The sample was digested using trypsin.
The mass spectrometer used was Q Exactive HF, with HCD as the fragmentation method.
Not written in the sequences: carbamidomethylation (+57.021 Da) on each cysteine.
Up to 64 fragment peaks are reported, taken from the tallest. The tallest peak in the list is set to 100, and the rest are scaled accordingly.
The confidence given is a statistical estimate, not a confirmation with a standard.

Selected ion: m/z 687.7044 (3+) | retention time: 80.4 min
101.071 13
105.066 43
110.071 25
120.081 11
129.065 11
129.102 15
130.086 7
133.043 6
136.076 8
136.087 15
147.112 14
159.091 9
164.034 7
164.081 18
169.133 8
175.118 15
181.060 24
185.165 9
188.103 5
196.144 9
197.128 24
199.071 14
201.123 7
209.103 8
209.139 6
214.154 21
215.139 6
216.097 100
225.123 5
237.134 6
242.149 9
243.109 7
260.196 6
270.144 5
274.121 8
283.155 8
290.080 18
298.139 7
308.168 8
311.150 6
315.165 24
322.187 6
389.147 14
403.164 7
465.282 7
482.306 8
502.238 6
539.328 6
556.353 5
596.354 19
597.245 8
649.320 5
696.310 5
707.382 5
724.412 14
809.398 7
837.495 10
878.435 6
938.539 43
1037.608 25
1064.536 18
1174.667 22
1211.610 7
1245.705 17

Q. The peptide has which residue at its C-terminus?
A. R (arginine).

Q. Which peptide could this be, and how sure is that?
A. SQVICEVAHVTLQGGPPLR
Confidence: 99%
Lower-ranked matches: none in contention

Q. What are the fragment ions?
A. y1 at 175.118 | y4 at 482.306 | y5 at 539.328 | y6 at 596.354 | y7 at 724.412 | y8 at 837.495 | y9 at 938.539 | y10 at 1037.608 | y11 at 1174.667 | y12 at 1245.705 | b2 at 216.097 | b3 at 315.165 | y4-NH3 at 465.282 | y7-NH3 at 707.382 | b2-NH3 at 199.071 | b3-NH3 at 298.139 | a2 at 188.103 | internal-TL-H2O at 197.128 | internal-VT at 201.123 | internal-AH at 209.103 | internal-HV-CO at 209.139 | internal-LQ-CO at 214.154 | internal-TL at 215.139 | internal-HV at 237.134 | internal-LQ at 242.149 | internal-QGG at 243.109 | internal-IC at 274.121 | internal-CE at 290.080 | internal-VAH at 308.168 | internal-CEV at 389.147 | internal-ICE at 403.164 | imm(Q) at 101.071 | imm(H) at 110.071 | imm(C(cam)) at 133.043

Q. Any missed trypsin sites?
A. No site was missed.

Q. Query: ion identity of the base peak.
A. The signal at m/z 216.097 is annotated b2: the first 2 residues (SQ), charge 1+.

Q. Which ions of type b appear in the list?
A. b2 and b3.